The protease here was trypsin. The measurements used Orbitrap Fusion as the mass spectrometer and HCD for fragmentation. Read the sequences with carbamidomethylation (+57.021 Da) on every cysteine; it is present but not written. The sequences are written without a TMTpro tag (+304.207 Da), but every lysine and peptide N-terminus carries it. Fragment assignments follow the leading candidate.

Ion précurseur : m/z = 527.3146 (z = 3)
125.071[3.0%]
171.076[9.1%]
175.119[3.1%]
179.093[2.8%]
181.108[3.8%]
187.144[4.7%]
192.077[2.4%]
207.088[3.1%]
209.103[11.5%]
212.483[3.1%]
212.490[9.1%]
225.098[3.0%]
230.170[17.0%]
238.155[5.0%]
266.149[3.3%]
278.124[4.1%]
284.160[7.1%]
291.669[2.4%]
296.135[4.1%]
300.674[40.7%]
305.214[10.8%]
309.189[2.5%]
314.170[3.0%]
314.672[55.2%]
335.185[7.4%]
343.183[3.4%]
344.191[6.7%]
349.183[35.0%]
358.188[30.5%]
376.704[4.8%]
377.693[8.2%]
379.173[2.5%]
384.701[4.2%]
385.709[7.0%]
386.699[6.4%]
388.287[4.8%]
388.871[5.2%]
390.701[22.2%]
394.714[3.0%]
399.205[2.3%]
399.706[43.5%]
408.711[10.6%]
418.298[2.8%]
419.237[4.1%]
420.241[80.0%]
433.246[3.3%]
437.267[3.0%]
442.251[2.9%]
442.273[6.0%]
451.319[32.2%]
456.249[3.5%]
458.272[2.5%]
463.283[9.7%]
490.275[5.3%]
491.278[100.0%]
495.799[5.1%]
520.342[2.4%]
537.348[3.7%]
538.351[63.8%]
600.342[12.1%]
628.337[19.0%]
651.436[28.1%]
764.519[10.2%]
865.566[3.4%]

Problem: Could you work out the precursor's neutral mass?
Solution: 1578.922 Da, found by subtracting 1.00728 from the m/z and multiplying the difference by 3.

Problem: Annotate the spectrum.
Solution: 451.319 (y1), 538.351 (y2), 651.436 (y3), 764.519 (y4), 865.566 (y5), 420.241 (b1), 491.278 (b2), 628.337 (b3), 314.672 (b3^2), 358.188 (b4^2), 408.711 (b5^2), 520.342 (y2-H2O), 349.183 (b4-H2O^2), 399.706 (b5-H2O^2), 456.249 (b6-H2O^2), 463.283 (a2), 600.342 (a3), 181.108 (internal-AH-CO), 207.088 (internal-HS-H2O), 209.103 (internal-AH), 225.098 (internal-HS), 278.124 (internal-AHS-H2O), 296.135 (internal-AHS), 305.214 (whole tag)

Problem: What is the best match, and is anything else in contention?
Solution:
1. DAHSTLLSK [almost certain]

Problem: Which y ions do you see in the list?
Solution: y1, y2, y3, y4 and y5.

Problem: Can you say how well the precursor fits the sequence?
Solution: The mass error is -0.4 ppm, as the calculated m/z is 527.3148.

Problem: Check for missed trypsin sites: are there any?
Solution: The peptide contains none.

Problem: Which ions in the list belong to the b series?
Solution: b1, b2, b3, b4 and b5.